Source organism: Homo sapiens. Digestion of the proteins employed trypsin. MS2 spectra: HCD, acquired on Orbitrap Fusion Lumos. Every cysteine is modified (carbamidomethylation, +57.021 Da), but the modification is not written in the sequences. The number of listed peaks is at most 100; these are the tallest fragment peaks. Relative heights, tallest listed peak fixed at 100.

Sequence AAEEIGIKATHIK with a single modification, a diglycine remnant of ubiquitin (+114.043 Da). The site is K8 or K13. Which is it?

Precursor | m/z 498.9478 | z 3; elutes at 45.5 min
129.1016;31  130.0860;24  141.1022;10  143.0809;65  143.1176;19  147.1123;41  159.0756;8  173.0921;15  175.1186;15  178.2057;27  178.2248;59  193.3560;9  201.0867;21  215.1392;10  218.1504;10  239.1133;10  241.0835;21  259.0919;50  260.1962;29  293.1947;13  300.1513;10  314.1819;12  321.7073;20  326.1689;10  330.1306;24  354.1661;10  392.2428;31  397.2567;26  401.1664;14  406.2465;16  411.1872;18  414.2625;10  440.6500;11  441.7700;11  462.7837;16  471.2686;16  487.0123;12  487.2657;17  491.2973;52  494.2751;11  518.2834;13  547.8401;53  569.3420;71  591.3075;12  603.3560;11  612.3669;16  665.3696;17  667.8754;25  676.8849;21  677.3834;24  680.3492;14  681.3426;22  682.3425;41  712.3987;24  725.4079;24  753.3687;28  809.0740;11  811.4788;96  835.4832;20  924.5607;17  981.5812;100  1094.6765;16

The ions y1 at 147.1123, y2 at 260.1962 and y5 at 569.3420 fit K8 and not K13. The modification sits at K8, so the peptide is AAEEIGIK(+114.04)ATHIK.

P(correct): 0.99
Assigned peaks: 981.5812 = y8; 811.4788 = y6; 569.3420 = y5; 143.0809 = b2; 547.8401 = y9^2; 491.2973 = y8^2; 259.0919 = int(EE); 147.1123 = y1; 129.1016 = y1-H2O; 260.1962 = y2; 397.2567 = y3; 667.8754 = y11-H2O^2; 330.1306 = int(AEE); 130.0860 = y1-NH3; 677.3834 = y11^2+i; 712.3987 = y12^2; 201.0867 = int(AE); 241.0835 = int(EE-H2O); 676.8849 = y11^2; 924.5607 = y7; 462.7837 = y7^2; 1094.6765 = y9; 406.2465 = y6^2; 612.3669 = y10^2; 173.0921 = int(AT); 401.1664 = b4; 314.1819 = int(K(+114.04)A); 603.3560 = y10-H2O^2; 239.1133 = int(TH)